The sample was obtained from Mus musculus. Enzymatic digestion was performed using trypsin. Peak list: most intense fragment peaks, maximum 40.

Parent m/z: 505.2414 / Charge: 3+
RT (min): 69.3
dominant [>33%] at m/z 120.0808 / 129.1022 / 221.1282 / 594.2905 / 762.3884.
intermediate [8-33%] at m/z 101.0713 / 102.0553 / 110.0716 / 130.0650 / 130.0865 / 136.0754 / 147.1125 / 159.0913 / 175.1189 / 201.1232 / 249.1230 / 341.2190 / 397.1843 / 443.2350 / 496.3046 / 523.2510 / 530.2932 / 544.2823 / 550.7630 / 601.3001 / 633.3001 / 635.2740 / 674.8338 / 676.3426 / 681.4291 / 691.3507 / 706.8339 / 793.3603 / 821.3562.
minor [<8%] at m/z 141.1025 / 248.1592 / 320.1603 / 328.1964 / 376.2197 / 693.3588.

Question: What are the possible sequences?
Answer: {"TFDRDWVAM(ox)QTK": 0.99}

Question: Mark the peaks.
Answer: 221.1282 a2, 129.1022 y1-H2O, 120.0808 imm(F), 594.2905 y5, 530.2932 y5-CH4SO, 249.1230 b2, 821.3562 b6, 147.1125 y1, 633.3001 y10++, 601.3001 y10-CH4SO++, 101.0713 imm(Q), 635.2740 b5, 674.8338 y11-CH4SO++, 706.8339 y11++, 130.0865 y1-NH3, 159.0913 imm(W), 523.2510 y4, 793.3603 a6, 693.3588 y6, 248.1592 y2, 376.2197 y3

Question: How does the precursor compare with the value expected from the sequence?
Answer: -0.5 ppm, based on a calculated m/z of 505.2416.